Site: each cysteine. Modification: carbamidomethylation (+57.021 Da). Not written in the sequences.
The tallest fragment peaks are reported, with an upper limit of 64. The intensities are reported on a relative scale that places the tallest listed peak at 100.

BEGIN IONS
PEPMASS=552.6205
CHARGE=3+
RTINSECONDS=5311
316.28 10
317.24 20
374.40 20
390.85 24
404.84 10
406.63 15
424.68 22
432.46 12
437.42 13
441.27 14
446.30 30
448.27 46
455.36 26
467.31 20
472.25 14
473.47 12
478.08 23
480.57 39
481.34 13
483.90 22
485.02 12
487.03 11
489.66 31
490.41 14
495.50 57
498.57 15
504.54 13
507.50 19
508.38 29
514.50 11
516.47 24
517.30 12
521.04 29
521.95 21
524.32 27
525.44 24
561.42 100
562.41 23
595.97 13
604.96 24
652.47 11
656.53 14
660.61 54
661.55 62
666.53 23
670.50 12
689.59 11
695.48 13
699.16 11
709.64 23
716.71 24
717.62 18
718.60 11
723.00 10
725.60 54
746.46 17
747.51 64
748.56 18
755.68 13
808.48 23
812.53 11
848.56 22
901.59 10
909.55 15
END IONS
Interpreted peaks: 317.24: y3 +GIK, 448.27: y4 +M, 561.42: y5 +L, 660.61: y6 +V, 747.51: y7 +S, 374.40: y7++, 848.56: y8 +T, 808.48: b7, 404.84: b7++, 909.55: b8 +T, 455.36: b8++, 604.96: b11++ +SVL, 670.50: b12++ +M, 699.16: b13++ +G, 755.68: b14++ +I, 661.55: b12-H2O++, 562.41: y5 isotope, 748.56: y7 isotope
Possible peptides:
* GYSHYSLTSVLMGIK 99%
Modified residues: none | Formula: C75H118N18O22S | Theoretical neutral mass: 1654.8389 Da | Bond coverage: 8 of 14 | Source protein: ATP F0F1 synthase subunit alpha (FEF30_02985, A0ABD4SWP4) | Position in protein: 402-416 | Species: Mesomycoplasma hyopneumoniae | Precursor neutral mass: 1654.840 Da | Residues the ladder does not order: G1-L7

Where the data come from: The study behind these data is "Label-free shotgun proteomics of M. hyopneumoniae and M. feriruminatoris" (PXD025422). The study's record names Mesomycoplasma hyopneumoniae 232 and Mycoplasma feriruminatoris. Experimental condition: strain: 232; material: cells; medium: Hayflick medium without glucose with 0.5% sodium pyruvate; time: 48 h growth. Digested with trypsin. Fragmentation by CID; spectra measured on LTQ Orbitrap Velos. Fragment tolerance: 0.5 m/z.